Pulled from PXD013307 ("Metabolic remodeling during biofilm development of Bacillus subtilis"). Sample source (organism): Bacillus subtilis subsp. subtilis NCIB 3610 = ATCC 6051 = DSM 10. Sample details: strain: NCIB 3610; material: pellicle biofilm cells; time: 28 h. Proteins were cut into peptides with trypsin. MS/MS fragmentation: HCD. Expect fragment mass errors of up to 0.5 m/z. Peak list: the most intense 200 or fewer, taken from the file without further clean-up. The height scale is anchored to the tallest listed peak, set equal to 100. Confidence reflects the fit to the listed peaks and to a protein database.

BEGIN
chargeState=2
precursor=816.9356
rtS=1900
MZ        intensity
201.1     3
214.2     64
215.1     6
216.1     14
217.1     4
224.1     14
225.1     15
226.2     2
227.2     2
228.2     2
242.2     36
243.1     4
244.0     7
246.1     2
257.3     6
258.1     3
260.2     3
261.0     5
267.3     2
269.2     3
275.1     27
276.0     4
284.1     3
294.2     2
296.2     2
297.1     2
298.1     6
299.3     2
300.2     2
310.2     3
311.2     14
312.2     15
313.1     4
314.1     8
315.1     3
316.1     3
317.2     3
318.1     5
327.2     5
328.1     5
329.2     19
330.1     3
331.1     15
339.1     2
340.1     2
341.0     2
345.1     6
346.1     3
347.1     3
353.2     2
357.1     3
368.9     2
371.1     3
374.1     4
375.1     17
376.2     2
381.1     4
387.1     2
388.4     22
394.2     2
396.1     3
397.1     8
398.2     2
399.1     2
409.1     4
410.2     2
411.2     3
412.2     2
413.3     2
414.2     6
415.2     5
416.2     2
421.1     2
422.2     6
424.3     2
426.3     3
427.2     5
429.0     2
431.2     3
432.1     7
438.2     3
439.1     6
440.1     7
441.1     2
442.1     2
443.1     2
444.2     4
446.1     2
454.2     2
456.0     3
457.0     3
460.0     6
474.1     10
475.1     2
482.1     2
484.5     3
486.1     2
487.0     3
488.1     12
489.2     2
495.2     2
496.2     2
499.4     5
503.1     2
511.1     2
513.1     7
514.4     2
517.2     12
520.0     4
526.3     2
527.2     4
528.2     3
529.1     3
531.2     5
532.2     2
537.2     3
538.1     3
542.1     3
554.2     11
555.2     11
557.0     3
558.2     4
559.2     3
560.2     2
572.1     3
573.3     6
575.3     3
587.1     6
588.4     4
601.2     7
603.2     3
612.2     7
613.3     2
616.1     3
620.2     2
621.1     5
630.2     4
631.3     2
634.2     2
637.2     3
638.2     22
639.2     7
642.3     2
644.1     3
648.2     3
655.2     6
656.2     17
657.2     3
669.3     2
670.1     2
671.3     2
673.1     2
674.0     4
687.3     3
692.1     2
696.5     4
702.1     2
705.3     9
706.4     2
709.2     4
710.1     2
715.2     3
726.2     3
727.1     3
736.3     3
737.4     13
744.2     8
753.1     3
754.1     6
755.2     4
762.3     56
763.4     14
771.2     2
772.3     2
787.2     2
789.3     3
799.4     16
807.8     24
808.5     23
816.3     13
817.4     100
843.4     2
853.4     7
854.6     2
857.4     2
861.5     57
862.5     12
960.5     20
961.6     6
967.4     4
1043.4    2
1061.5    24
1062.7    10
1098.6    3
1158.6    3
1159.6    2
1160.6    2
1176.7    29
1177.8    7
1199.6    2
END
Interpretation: QLSQDTVVGGMEIKK, 99%
Formula: C69H121N19O24S | Calculated monoisotopic mass: 1631.8553 Da | Error: +0.9 ppm | Matched intensity: 43% | Cleavages seen: 11 of 14 | Source protein: Pulcherriminic acid synthase (cypX, O34926) | Residues: 286-300 | Taxon: Bacillus subtilis
Peaks accounted for: 275.1 y2+, 388.4 y3+, 517.2 y4+, 705.3 y6+, 762.3 y7+, 861.5 y8+, 960.5 y9+, 1061.5 y10+, 1176.7 y11+, 242.2 b2+, 329.2 b3+, 257.3 y2-H2O+, 224.1 b2-H2O+, 225.1 b2-NH3+, 311.2 b3-H2O+, 312.2 b3-NH3+, 439.1 b4-H2O+, 440.1 b4-NH3+, 554.2 b5-H2O+, 655.2 b6-H2O+, 656.2 b6-NH3+, 853.4 b8-H2O+, 214.2 a2+, 807.8 prec-H2O++, 441.1 b4-NH3+ 13C, 657.2 b6-NH3+ 13C, 706.4 y6+ 13C, 763.4 y7+ 13C, 862.5 y8+ 13C, 961.6 y9+ 13C, 1062.7 y10+ 13C, 1177.8 y11+ 13C